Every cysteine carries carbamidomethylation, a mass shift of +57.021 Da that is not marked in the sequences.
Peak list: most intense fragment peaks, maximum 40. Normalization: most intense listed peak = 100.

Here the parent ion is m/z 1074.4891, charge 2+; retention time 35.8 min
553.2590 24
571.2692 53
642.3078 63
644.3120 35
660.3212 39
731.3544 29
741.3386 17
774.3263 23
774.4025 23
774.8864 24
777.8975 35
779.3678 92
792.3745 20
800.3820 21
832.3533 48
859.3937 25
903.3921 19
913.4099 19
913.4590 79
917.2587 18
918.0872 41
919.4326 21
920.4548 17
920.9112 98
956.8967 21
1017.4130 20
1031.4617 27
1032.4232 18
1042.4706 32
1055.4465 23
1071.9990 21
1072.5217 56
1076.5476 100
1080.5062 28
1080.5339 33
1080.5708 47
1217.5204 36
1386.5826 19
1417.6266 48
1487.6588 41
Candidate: (ac)-AATTTTAASINAEAGGGGGGAEDR
Estimated confidence: 0.90
Mods: acetylation on the N-terminus; Error: -4.2 ppm; Explained intensity: 31%; Cleavages seen: 6 of 23; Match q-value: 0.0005; Measured neutral mass: 2146.964 Da; Order taken from the database: A1-A7, S9-I10, N11-A12, G15-R24
Annotated peaks:
832.3533  y10
903.3921  y11
1032.4232  y12
1217.5204  y14
1417.6266  y16
660.3212  b7
731.3544  b8
571.2692  b6-H2O
642.3078  b7-H2O
800.3820  b9-H2O
913.4590  b10-H2O

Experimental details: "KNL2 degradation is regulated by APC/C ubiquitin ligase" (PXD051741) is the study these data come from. The sample derives from Arabidopsis thaliana. Experimental condition: extract: IgG bead affinity purification, in-gel tryptic digest. The proteins underwent trypsin digestion. Instrument: maXis.